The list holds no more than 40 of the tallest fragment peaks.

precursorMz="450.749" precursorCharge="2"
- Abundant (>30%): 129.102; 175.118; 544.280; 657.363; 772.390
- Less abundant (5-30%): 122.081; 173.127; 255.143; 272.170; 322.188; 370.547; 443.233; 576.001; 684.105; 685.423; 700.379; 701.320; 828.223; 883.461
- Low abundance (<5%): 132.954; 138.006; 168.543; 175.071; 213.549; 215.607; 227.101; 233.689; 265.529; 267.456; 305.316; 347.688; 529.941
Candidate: KDITGNPR (prob. 99%)
Matched intensity: 63%; Backbone bonds with an ion: 6 of 7; Precursor neutral mass: 899.483 Da
Fragment ions:
* 175.118 = y_1
* 227.101 = b_2-NH3
* 255.143 = y_2-NH3
* 272.170 = y_2
* 443.233 = y_4
* 544.280 = y_5
* 657.363 = y_6
* 772.390 = y_7

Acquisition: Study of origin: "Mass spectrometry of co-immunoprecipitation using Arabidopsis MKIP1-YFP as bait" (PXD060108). The sample material stems from Arabidopsis thaliana. Experimental condition: strain: Col-0; extract: anti-YFP co-immunoprecipitate. The protease used was trypsin. Acquired on Q Exactive. Note that fragments of known charge are reported as if singly charged.